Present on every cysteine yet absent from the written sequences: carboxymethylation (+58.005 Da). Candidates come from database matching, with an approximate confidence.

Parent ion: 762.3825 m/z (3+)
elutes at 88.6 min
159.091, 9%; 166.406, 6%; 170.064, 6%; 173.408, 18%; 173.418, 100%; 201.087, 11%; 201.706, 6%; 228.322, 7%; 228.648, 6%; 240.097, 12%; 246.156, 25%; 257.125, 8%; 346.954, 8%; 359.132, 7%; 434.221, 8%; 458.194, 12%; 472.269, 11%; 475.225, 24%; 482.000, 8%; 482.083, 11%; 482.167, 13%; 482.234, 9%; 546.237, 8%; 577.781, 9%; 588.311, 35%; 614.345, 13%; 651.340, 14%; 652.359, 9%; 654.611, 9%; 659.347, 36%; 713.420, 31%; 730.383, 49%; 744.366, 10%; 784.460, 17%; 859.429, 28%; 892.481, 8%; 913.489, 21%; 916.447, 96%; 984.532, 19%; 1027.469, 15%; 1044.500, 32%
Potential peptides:
* TKLEAAVAEAEQQGEAALNDAR: 0.99
Mods: none
Elemental formula: C94H157N29O37
Theoretical neutral mass: 2284.1295 Da
Precursor mass error: -1.7 ppm
Explained intensity: 63%
Bond coverage: 14 of 21
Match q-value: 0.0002
Fragment assignments: y2 = 246.16; y4 = 475.23; y5 = 588.31; y6 = 659.35; y7 = 730.38; y8 = 859.43; y9 = 916.45; y10 = 1044.50; b4 = 472.27; b6 = 614.35; b7 = 713.42; b8 = 784.46; b9 = 913.49; b10 = 984.53; y4-NH3 = 458.19; y10-NH3 = 1027.47; y11-H2O^2+ = 577.78; internal-EA = 201.09; internal-QQ = 257.13

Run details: The sample was taken from Homo sapiens. Conditions of this sample: strain: adipose-derived mesenchymal stromal cells; material: conditioned medium; treatment: none (resting); extract: proteins retained on 3 kDa filter. Cleavage enzyme: trypsin. What were the spectra measured on? Orbitrap Fusion.